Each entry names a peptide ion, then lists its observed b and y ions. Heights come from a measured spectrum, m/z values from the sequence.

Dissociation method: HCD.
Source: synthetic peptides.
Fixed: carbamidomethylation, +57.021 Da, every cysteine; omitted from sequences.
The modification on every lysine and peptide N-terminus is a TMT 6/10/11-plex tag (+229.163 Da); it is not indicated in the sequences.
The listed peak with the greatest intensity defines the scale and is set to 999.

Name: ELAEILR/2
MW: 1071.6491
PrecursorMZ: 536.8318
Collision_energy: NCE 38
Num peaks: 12
175.119 919 y1
288.203 50 y2
359.213 250 b1
401.287 280 y3
472.297 160 b2
530.330 30 y4
543.334 270 b3
601.367 90 y5
672.377 999 b4
714.451 210 y6
785.461 450 b5
898.545 110 b6

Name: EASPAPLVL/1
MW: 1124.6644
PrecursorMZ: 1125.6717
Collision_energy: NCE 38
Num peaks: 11
231.170 80 y2
344.254 20 y3
359.213 609 b1
430.250 679 b2
441.307 120 y4
517.282 999 b3
614.335 130 b4
685.372 629 b5
782.425 70 b6
895.509 180 b7
994.577 80 b8

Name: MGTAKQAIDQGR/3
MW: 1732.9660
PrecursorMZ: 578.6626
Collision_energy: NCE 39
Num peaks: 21
175.119 350 y1
232.140 40 y2
360.199 999 y3
361.211 230 b1
418.232 50 b2
474.291 150 b5²⁺
475.226 40 y4
519.280 70 b3
538.320 250 b6²⁺
572.835 70 y8²⁺
573.839 320 b7²⁺
590.317 40 b4
608.354 40 y9²⁺
630.381 120 b8²⁺
658.878 20 y10²⁺
659.347 70 y6
687.389 190 y11²⁺
687.894 709 b9²⁺
751.924 50 b10²⁺
780.434 140 b11²⁺
947.575 30 b5

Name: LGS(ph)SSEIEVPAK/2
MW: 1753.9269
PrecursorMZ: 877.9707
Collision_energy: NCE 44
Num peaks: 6
343.254 420 b1
376.276 729 y1
400.276 260 b2
447.313 150 y2
544.366 999 y3
643.434 110 y4

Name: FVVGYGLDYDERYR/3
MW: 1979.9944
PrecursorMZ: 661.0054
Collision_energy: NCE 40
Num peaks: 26
175.119 280 y1
247.645 230 y3²⁺
312.167 999 y4²⁺
338.182 190 y2
369.680 50 y5²⁺
377.239 470 b1
451.212 450 y6²⁺
476.307 450 b2
494.283 40 y3
508.725 30 y7²⁺
565.267 20 y8²⁺
575.375 210 b3
593.778 30 y9²⁺
623.326 90 y4
632.397 380 b4
675.310 20 y10²⁺
703.820 30 y11²⁺
738.353 10 y5
753.355 40 y12²⁺
795.460 70 b5
802.889 30 y13²⁺
852.482 140 b6
901.416 30 y6
965.566 10 b7
1016.443 10 y7
1080.593 40 b8

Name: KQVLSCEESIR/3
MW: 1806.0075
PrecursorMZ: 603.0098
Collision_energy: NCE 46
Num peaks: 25
175.119 999 y1
288.203 120 y2
294.218 380 b1²⁺
358.247 749 b2²⁺
375.235 400 y3
407.781 549 b3²⁺
464.323 420 b4²⁺
504.278 300 y4
507.839 350 b5²⁺
587.428 160 b1
587.855 220 b6²⁺
633.320 130 y5
652.376 250 b7²⁺
715.487 130 b2
716.897 100 b8²⁺
760.413 20 b9²⁺
793.351 110 y6
814.555 80 b3
816.955 20 b10²⁺
880.383 260 y7
927.639 40 b4
993.467 200 y8
1014.671 30 b5
1092.535 90 y9
1220.594 100 y10

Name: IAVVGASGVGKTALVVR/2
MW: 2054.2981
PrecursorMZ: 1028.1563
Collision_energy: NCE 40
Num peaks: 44
175.119 200 y1
274.187 40 y2
343.254 619 b1
373.256 40 y3
414.291 999 b2
486.340 40 y4
513.360 719 b3
536.856 10 y8²⁺
557.377 90 y5
586.390 10 y9²⁺
612.428 230 b4
614.901 10 y10²⁺
658.425 70 y6
669.450 160 b5
693.935 10 y12²⁺
699.448 30 b11²⁺
722.446 20 y13²⁺
740.487 90 b6
749.971 40 b12²⁺
771.980 30 y14²⁺
785.490 110 b13²⁺
821.514 20 y15²⁺
827.519 50 b7
842.032 100 b14²⁺
857.033 30 y16²⁺
884.540 50 b8
891.566 40 b15²⁺
941.101 30 b16²⁺
983.609 40 b9
1015.683 30 y7
1040.630 20 b10
1072.704 90 y8
1228.794 100 y10
1315.826 140 y11
1386.863 110 y12
1397.888 20 b11
1443.885 350 y13
1498.936 30 b12
1542.953 270 y14
1569.973 10 b13
1642.021 120 y15
1683.057 20 b14
1713.058 190 y16
1881.194 30 b16

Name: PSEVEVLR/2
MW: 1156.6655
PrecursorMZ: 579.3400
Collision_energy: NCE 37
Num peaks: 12
175.119 649 y1
288.203 50 y2
387.271 240 y3
414.255 50 b2
516.314 50 y4
543.298 330 b3
615.382 200 y5
642.366 300 b4
744.425 90 y6
771.409 999 b5
831.457 130 y7
870.477 450 b6

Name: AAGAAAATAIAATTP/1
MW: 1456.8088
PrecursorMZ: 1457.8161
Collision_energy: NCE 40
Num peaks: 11
301.207 440 b1
372.244 340 b2
429.266 480 b3
500.303 939 b4
571.340 999 b5
642.377 829 b6
713.414 659 b7
814.462 400 b8
885.499 250 b9
998.583 90 b10
1069.620 50 b11

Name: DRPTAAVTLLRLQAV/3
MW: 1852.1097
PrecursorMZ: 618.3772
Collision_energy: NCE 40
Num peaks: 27
118.086 247 y1
189.123 191 y2
251.153 236 b2²⁺
345.197 202 b1
350.203 90 b4²⁺
385.722 135 b5²⁺
421.240 382 b6²⁺
470.774 292 b7²⁺
501.298 101 b2
521.298 685 b8²⁺
577.840 999 b9²⁺
586.367 191 y5
634.382 348 b10²⁺
699.451 404 y6
754.967 270 y14²⁺
770.436 67 b5
812.535 348 y7
833.004 67 b13²⁺
841.473 213 b6
913.583 876 y8
940.541 90 b7
1012.651 258 y9
1041.589 101 b8
1083.688 157 y10
1154.726 157 y11
1255.773 67 y12
1352.826 180 y13

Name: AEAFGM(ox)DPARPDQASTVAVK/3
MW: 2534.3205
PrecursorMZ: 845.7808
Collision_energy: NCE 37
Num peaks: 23
301.207 90 b1
376.276 210 y1
430.250 150 b2
475.344 90 y2
501.287 120 b3
546.381 120 y3
622.856 10 y10²⁺
645.450 50 y4
646.319 10 b10²⁺
648.355 90 b4
700.907 20 y11²⁺
705.377 50 b5
736.425 10 y12²⁺
746.497 30 y5
752.359 50 b12²⁺
784.952 999 y13²⁺
833.529 50 y6
842.465 20 y14²⁺
852.412 10 b6
967.439 100 b7
1030.999 10 b18²⁺
1032.625 110 y8
1244.705 60 y10

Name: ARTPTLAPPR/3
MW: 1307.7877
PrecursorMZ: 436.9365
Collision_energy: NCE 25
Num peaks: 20
175.119 250 y1
185.116 60 y3²⁺
220.634 30 y4²⁺
229.158 170 b2²⁺
272.172 30 y2
277.176 10 y5²⁺
279.682 260 b3²⁺
369.224 370 y3
376.227 50 y7²⁺
378.732 100 b5²⁺
435.274 160 b6²⁺
440.262 360 y4
457.308 60 b2
470.793 999 b7²⁺
519.319 270 b8²⁺
553.346 290 y5
567.845 120 b9²⁺
654.393 80 y6
751.446 280 y7
940.578 50 b7

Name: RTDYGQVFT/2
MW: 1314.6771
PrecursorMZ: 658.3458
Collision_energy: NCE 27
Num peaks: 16
120.066 20 y1
267.134 190 y2
366.202 10 y3
383.208 20 b4²⁺
386.271 20 b1
411.719 30 b5²⁺
475.748 509 b6²⁺
525.282 979 b7²⁺
598.817 999 b8²⁺
602.346 200 b3
714.346 50 y6
765.409 20 b4
822.431 50 b5
950.489 350 b6
1049.558 420 b7
1196.626 40 b8